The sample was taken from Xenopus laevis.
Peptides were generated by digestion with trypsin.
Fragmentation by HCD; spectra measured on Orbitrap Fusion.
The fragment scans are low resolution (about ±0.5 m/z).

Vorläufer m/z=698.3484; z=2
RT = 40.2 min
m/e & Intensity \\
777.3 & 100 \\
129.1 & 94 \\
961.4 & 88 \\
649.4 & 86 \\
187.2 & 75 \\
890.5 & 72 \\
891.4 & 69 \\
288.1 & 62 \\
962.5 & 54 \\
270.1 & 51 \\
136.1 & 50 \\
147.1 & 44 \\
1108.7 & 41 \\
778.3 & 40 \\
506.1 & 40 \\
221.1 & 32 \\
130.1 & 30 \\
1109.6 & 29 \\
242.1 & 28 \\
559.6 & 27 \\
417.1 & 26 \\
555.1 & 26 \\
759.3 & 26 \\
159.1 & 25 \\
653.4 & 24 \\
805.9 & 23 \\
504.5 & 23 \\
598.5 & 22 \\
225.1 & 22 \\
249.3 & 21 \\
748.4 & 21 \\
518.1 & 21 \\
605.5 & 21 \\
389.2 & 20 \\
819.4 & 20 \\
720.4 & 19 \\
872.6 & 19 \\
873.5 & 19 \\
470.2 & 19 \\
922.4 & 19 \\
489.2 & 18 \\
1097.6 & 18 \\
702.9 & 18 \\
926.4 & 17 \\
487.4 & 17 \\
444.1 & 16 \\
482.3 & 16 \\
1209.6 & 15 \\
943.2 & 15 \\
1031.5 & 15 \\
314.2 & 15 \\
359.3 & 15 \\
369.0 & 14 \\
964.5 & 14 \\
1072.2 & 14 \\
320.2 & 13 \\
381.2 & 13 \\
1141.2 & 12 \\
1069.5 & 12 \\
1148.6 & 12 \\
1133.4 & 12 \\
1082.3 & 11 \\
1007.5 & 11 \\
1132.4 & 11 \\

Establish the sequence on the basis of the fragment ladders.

Precursor m/z 698.3484, charge 2+, neutral mass 1394.682 Da.

y series, reading in from the C-terminus, initial value water plus a proton (19.018):
y1 147.1: +128.1 = K/Q
y ion 381.2: +234.1 = a gap (residues unknown)
y ion 518.1: +136.9 = H
y ion 720.4: +202.3 = a gap (could be A + M, or C + V, or D + S, or T + T, in either order)
y ion 777.3: +56.9 = G
y ion 890.5: +113.2 = L/I
y ion 961.4: +70.9 = A
y ion 1108.7: +147.3 = F
y ion 1209.6: +100.9 = T
Whole peptide (MH+) minus the last y ion: 186.1 = a gap (could be W, or A + D, or E + G, or S + V, in either order)

The b series goes from the N-terminus, and its starting value is a proton (1.007):
b ion 187.2: +186.2 = a gap (could be W, or A + D, or E + G, or S + V, in either order)
b ion 288.1: +100.9 = T
b ion 506.1: +218.0 = a gap (could be A + F, or A + M(+15.99), or C + D, or M + S, in either order)

Result: <186.2>TFALG<202.3>H<234.1>(K/Q), incomplete where a mass is shown. Read L as L or I.

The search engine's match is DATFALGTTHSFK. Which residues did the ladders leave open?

186.2 = DA (calculated 186.064)
202.3 = TT (calculated 202.095)
234.1 = SF (calculated 234.100)
Peptide mass: 1394.683 Da (calculated).

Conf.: almost certain
Matched peaks: 129.1: y1-H2O | 147.1: y1 | 159.1: a2 | 187.2: b2 | 270.1: b3-H2O | 288.1: b3 | 381.2: y3 | 389.2: y7(2+) | 417.1: b4-H2O | 506.1: b5 | 518.1: y4 | 605.5: y11(2+) | 720.4: y6 | 759.3: b8-H2O or y7-H2O | 777.3: y7 | 778.3: y7 isotope | 890.5: y8 | 961.4: y9 | 962.5: y9 isotope | 1108.7: y10 | 1109.6: y10 isotope | 1209.6: y11